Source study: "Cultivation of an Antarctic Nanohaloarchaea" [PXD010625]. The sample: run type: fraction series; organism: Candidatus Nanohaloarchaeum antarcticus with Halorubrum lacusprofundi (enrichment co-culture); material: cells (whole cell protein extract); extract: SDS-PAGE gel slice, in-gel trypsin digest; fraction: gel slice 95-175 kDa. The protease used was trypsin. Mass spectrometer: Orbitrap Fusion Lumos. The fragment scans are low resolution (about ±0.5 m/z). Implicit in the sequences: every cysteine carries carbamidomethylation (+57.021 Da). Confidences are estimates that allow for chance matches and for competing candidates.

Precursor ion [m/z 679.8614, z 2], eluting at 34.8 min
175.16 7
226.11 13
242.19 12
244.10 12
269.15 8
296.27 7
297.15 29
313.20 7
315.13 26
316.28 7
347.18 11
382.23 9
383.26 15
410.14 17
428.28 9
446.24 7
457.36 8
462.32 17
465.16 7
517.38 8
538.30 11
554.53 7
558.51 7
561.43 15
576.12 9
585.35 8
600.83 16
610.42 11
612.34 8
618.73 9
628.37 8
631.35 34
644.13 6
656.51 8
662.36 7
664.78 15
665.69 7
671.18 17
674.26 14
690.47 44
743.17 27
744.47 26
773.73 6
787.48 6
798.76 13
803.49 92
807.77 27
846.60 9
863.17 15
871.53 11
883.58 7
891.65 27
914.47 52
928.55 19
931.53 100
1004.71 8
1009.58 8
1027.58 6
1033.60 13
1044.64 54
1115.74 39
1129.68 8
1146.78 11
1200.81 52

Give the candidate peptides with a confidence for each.
- ENALQLEVDSLK, probability 0.99

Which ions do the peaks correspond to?
b2-H2O 226.11
y2-H2O 242.19
b2 244.10
b3-H2O 297.15
b3 315.13
y3 347.18
b4 428.28
y4 462.32
b5-H2O 538.30
y10++ 558.51
y5 561.43
parent-H2O++ 671.18
y6 690.47
y7 803.49
y8 931.53
y9-NH3 1027.58
y9 1044.64
y10 1115.74

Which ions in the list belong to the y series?
y3, y4, y5, y6, y7, y8, y9 and y10.

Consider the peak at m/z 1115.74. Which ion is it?
Identity of m/z 1115.74: y10 - the last 10 residues (ALQLEVDSLK), charge 1+.

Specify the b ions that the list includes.
b2, b3 and b4.

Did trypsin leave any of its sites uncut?
None.